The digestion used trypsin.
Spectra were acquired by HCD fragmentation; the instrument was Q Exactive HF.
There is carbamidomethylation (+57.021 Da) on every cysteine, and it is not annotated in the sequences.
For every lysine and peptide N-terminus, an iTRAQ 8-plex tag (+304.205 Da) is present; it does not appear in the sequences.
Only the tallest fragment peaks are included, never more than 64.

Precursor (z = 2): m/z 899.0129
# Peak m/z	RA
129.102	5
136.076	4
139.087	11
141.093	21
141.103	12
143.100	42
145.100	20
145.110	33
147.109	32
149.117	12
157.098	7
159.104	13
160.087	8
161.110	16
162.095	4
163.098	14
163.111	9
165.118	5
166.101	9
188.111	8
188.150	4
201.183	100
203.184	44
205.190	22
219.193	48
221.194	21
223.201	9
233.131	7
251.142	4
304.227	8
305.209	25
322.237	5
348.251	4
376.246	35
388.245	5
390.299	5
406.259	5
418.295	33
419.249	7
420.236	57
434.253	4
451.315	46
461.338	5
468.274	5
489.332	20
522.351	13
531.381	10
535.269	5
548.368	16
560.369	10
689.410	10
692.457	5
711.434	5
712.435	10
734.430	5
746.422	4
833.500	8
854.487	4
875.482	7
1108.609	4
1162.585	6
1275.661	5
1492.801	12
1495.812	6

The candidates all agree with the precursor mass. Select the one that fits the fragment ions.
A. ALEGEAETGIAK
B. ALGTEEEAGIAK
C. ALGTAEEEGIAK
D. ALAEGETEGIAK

Best fit: D
Matched b and y ions: 8 for A, 7 for B, 7 for C and 12 for D.

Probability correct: 99%
Labelled peaks:
ion	m/z
y1	451.32
y2	522.35
y4	692.46
y8	1108.61
b1	376.25
b2	489.33
b3	560.37
b4	689.41
b5	746.42
b6	875.48
b9	1162.59
b10	1275.66
a1	348.25
a2	461.34
cleaved tag	305.21